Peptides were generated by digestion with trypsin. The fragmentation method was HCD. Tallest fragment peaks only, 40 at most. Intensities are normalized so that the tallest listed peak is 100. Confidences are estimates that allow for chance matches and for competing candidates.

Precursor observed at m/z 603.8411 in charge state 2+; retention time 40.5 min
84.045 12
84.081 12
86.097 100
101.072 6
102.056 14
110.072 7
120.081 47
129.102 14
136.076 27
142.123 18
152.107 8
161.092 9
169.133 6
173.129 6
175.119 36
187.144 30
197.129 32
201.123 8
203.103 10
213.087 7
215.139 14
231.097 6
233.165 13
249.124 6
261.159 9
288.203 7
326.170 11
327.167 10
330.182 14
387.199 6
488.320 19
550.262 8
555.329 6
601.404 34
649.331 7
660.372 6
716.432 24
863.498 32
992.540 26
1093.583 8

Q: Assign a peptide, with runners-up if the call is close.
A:
#1 LTEFDLSLLR (99%)

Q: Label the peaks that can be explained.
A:
imm(E-H2O) 84.045
imm(L/I) 86.097
imm(E) 102.056
imm(F) 120.081
int. LS-CO 173.129
y1 175.119
a2 187.144
b2-H2O 197.129
int. LS 201.123
int. TE-CO 203.103
int. TE-H2O 213.087
b2 215.139
int. TE 231.097
y2 288.203
b3-H2O 326.170
y4 488.320
y5 601.404
y6 716.432
y7 863.498
y8 992.540
y9 1093.583

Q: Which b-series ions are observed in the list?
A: b2.